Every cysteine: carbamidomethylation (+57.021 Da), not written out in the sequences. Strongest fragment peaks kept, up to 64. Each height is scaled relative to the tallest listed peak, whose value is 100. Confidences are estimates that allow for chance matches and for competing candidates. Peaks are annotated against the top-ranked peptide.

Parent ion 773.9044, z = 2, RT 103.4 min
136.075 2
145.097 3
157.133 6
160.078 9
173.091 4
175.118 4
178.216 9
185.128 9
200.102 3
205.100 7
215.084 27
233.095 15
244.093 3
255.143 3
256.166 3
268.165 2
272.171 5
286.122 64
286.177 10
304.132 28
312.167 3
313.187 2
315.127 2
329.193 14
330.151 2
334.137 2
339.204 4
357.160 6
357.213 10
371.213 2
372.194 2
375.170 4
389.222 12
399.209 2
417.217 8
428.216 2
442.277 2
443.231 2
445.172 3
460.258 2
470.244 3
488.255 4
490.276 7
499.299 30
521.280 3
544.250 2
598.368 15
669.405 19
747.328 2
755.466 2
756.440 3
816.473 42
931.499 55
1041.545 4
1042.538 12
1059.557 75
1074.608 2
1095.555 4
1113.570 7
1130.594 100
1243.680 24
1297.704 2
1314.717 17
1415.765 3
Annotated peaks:
y1+ +R	175.118
y2+ +P	272.171
y3+ +G	329.193
y4+ +L	442.277
y5+ +G	499.299
y6+ +V	598.368
y7+ +A	669.405
y8+ +F	816.473
y9+ +D	931.499
y10+ +Q	1059.557
y11+ +A	1130.594
y12+ +L	1243.680
y13+ +A	1314.717
y14+ +T	1415.765
b2+ +MT	233.095
b3+ +A	304.132
b4+ +L	417.217
b5+ +A	488.255
y2-NH3+	255.143
y3-NH3+	312.167
y10-H2O+	1041.545
y10-NH3+	1042.538
y10-H2O++	521.280
y11-NH3+	1113.570
b2-H2O+	215.084
b3-H2O+	286.122
b4-H2O+	399.209
b5-H2O+	470.244
a2+	205.100
a4+	389.222
a5+	460.258
internal TA-CO	145.097
internal AL-CO	157.133
internal TA	173.091
internal AL	185.128
internal AQ	200.102
internal QD	244.093
internal ALA	256.166
internal LGP	268.165
internal TAL	286.177
internal LAQ	313.187
internal DFA	334.137
internal TALA	357.213
internal LAQD	428.216
Proposed peptide: MTALAQDFAVGLGPR [secure]
Modified residues: none
Calculated mass: 1545.7973 Da
Backbone bonds with an ion: 14 of 14
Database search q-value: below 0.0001
Protein: Carnitine O-palmitoyltransferase 1, liver isoform (CPT1A, P50416)
Protein positions: 202-216
Organism: Homo sapiens
Measured neutral mass: 1545.794 Da
Order not fixed by the main ion series: none

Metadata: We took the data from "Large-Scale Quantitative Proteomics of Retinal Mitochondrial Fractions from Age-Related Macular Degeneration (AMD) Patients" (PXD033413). Source species: Homo sapiens. Sample details: material: retinal pigment epithelium, organelle-enriched fraction; clinical group: early AMD (Minnesota Grading System stage 2). Digestion: trypsin. Spectra were acquired on Orbitrap Fusion Lumos.